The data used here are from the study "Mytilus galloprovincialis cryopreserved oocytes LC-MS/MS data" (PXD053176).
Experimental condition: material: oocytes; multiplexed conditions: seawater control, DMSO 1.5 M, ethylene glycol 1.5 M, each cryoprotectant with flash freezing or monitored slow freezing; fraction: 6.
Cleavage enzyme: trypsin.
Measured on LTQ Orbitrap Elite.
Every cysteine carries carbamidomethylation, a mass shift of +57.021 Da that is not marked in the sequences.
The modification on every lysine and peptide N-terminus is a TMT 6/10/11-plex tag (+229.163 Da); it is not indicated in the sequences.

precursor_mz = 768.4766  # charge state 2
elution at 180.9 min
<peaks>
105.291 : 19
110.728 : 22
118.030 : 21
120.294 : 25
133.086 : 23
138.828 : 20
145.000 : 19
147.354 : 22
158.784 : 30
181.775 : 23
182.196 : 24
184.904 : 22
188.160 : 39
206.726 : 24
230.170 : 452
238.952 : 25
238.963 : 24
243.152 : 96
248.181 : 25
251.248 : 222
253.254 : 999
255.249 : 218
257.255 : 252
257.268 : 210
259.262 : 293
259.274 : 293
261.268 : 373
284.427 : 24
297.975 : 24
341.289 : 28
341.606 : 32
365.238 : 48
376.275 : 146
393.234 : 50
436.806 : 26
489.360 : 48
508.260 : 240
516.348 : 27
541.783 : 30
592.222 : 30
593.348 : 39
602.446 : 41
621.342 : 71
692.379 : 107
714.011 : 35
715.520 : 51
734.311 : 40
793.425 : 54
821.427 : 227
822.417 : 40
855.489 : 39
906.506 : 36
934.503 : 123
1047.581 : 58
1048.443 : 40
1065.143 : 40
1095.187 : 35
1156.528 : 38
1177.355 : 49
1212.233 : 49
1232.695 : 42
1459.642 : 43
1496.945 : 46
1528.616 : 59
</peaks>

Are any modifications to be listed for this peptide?
No modification to report.

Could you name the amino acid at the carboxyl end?
K, that is, lysine.

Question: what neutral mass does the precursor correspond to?
Neutral mass: 1534.939 Da; formula: (m/z − 1.00728) × 2.

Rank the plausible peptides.
YDLAELLLK (near certain)

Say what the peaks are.
230.170  whole tag
508.260  b2
821.427  b5
376.275  y1
934.503  b6
692.379  b4
621.342  b3
1047.581  b7
793.425  a5
715.520  y4
393.234  b1
489.360  y2
365.238  a1
602.446  y3
593.348  a3

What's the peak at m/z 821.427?
The peak at m/z 821.427 is the ion b5, which here means the first 5 residues (YDLAE), charge 1+.

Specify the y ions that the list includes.
y1, y2, y3 and y4.

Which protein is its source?
Tetratricopeptide repeat protein 21B (MGAL_10B001144, A0A8B6C4R0), residues 826 to 834; it is shared, with other genes numbering 1.

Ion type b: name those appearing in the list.
b1, b2, b3, b4, b5, b6 and b7.